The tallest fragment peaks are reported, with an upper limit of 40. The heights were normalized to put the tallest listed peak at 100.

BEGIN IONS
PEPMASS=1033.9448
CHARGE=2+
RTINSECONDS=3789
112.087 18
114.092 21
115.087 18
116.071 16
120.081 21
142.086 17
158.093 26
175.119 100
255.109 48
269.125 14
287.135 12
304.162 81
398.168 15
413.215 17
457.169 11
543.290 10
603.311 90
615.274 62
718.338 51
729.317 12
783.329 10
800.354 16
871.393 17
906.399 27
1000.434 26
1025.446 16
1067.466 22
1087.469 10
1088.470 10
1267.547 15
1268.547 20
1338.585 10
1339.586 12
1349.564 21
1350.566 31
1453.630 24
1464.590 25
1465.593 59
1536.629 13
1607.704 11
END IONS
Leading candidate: [Acetyl]-VDRSDNAAESFDDAVEER, probability 99%
Modifications: acetylation on the N-terminus; Formula: C83H127N25O37; Calculated monoisotopic mass: 2065.8825 Da; Intensity explained: 75%; Protein match: Chromatin assembly factor 1 p55 subunit (Caf1-55, Q24572); Residues: 2-19; Measured neutral mass: 2065.875 Da
Fragment annotation:
  112.087 immonium R-NH3
  114.092 a1
  120.081 immonium F
  142.086 b1
  158.093 y1-NH3
  175.119 y1
  287.135 y2-NH3
  304.162 y2
  413.215 b3
  603.311 y5
  615.274 b5
  718.338 y6
  729.317 b6
  783.329 b7-NH3
  800.354 b7
  871.393 b8
  1000.434 b9
  1025.446 precursor-NH3++
  1067.466 y9
  1087.469 b10
  1088.470 b10 isotope
  1267.547 y11
  1268.547 y11 isotope
  1338.585 y12
  1339.586 y12 isotope
  1349.564 b12
  1350.566 b12 isotope
  1464.590 b13

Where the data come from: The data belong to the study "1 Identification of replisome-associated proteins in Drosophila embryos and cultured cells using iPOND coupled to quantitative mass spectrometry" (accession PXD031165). Sample source (organism): Drosophila melanogaster. Sample details: extract: iPOND streptavidin pull-down of EdU-labelled nascent chromatin; multiplexed conditions: EdU pulse and thymidine chase replicates. Digested with trypsin. Fragmentation was done with HCD.